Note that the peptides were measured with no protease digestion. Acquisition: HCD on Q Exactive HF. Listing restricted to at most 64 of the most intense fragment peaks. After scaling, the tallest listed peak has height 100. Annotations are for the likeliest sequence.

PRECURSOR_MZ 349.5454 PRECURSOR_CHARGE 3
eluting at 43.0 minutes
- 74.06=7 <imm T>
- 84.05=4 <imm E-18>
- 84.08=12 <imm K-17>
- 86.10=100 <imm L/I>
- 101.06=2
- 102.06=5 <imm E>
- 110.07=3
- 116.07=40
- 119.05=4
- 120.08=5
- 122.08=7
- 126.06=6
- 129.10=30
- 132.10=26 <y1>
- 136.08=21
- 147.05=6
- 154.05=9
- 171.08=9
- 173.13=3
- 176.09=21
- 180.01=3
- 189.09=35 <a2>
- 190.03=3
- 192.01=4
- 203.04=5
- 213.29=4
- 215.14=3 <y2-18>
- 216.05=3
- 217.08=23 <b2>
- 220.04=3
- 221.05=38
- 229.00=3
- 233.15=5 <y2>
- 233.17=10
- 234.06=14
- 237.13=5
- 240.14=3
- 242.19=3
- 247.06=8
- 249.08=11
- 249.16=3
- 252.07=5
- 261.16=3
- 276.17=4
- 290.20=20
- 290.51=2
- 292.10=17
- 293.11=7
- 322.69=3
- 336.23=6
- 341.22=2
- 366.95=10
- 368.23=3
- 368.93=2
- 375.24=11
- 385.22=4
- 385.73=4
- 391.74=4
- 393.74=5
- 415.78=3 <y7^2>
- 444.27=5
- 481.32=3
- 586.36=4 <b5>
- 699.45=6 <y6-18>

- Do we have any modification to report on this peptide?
  None.

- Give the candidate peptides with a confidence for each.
  SELKKEVTL (prob. 99%)

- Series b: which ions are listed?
  b2 and b5.

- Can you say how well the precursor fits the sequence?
  The theoretical value, m/z 349.5413, yields a relative error of +11.9 ppm.

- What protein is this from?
  Nuclear pore complex protein Nup160 (NUP160, Q12769), residues 492 to 500.